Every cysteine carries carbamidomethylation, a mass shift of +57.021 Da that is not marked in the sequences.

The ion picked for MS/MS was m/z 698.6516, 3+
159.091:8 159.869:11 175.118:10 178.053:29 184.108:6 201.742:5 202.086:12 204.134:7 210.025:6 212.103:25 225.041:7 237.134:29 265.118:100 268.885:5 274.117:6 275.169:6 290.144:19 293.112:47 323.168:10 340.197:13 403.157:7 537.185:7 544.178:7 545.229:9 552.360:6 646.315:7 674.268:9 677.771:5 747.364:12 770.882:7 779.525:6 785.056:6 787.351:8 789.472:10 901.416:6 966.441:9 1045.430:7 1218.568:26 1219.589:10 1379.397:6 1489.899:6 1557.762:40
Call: YEEDPNKPTSWTENQAGK (confidence 0.90)
Monoisotopic mass: 2092.9338 Da
Precursor error: -0.4 ppm
Bond coverage: 7 of 17
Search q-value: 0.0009
Source protein: Secretogranin-3 (SCG3, Q8WXD2)
Position in protein: 208-225
Taxon: Homo sapiens
Measured neutral mass: 2092.933 Da
Explained peaks:
159.091 8 imm W
159.869 11 none
175.118 10 none
178.053 29 none
184.108 6 internal-PN-CO
201.742 5 none
202.086 12 none
204.134 7 y2
210.025 6 none
212.103 25 internal-PN
225.041 7 none
237.134 29 none
265.118 100 a2
268.885 5 none
274.117 6 internal-SW
275.169 6 y3
290.144 19 none
293.112 47 b2
323.168 10 none
340.197 13 internal-PNK
403.157 7 none
537.185 7 b4
544.178 7 none
545.229 9 none
552.360 6 none
646.315 7 y6
674.268 9 none
677.771 5 none
747.364 12 y7
770.882 7 y14-NH3++
779.525 6 none
785.056 6 none
787.351 8 none
789.472 10 none
901.416 6 y16++
966.441 9 none
1045.430 7 none
1218.568 26 y11
1219.589 10 none
1379.397 6 none
1489.899 6 none
1557.762 40 y14

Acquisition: Biological source: Homo sapiens. CSF 50 ul, RapigestSF denaturation, DTT reduction, IAM alkylation, overnight trypsin digestion, desalting; nanoLC (EASY-nLC 1000) Q Exactive Plus, 120 min gradient, DDA HCD. Sample conditions: material: cerebrospinal fluid. Digestion was done with trypsin. Fragment peaks have been charge-reduced to 1+ wherever their charge could be determined.